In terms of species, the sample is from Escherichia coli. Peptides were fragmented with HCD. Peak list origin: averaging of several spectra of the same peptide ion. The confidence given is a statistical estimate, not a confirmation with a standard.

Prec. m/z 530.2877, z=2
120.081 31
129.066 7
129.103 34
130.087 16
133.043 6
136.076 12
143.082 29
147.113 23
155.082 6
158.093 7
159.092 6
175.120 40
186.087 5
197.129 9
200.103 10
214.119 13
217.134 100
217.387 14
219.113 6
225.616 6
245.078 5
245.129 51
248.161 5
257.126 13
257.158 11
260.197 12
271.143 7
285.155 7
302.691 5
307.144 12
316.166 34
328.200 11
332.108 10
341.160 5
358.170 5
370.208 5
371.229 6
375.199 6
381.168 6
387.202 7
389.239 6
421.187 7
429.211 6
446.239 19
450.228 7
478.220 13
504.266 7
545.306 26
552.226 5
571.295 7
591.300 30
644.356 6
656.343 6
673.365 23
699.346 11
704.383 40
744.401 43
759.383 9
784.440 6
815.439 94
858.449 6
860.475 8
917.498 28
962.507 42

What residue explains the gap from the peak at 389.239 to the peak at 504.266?
The difference is 115.027, which corresponds to aspartate (D), residue mass 115.027.

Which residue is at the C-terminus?
K (lysine).

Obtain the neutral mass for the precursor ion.
Neutral mass = 2 × (m/z − 1.00728) = 1058.561 Da.

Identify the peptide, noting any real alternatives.
AAGGVLSDELK
Assignment confidence: 0.99

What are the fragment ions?
y1-H2O 129.103, y1-NH3 130.087, b2 143.082, y1 147.113, AGG internal 186.087, b3 200.103, GGV internal 214.119, b4 257.126, y2 260.197, AGGV internal 285.155, SDE internal 332.108, y3-H2O 371.229, y3 389.239, y4 504.266, y5 591.300, y6 704.383, y8 860.475, y9 917.498

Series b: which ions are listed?
b2, b3 and b4.

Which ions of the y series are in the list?
y1, y2, y3, y4, y5, y6, y8 and y9.

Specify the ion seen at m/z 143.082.
That peak, m/z 143.082, is b2: the first 2 residues (AA), charge 1+.